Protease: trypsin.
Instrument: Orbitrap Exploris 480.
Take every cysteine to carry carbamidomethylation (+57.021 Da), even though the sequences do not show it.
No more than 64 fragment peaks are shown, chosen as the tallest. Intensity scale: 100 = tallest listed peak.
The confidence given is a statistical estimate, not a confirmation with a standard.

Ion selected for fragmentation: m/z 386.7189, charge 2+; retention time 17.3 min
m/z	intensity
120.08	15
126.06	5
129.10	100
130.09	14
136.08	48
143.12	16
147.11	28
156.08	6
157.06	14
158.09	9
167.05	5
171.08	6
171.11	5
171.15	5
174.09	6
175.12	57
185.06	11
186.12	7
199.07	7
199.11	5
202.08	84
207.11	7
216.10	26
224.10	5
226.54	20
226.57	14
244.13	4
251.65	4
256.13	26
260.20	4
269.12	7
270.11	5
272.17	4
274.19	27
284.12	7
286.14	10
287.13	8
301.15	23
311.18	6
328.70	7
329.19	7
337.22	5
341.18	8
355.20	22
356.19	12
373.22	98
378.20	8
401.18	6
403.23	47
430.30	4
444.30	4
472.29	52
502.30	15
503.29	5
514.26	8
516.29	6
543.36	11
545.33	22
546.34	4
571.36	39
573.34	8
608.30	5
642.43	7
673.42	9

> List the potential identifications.
1. SNVVPTR	0.90

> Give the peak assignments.
y1-NH3 at 158.09, a2 at 174.09, y1 at 175.12, b2-NH3 at 185.06, b2 at 202.08, b3-NH3 at 284.12, b3 at 301.15, y3-NH3 at 356.19, y3 at 373.22, p-NH3^2 at 378.20, y4 at 472.29, y5 at 571.36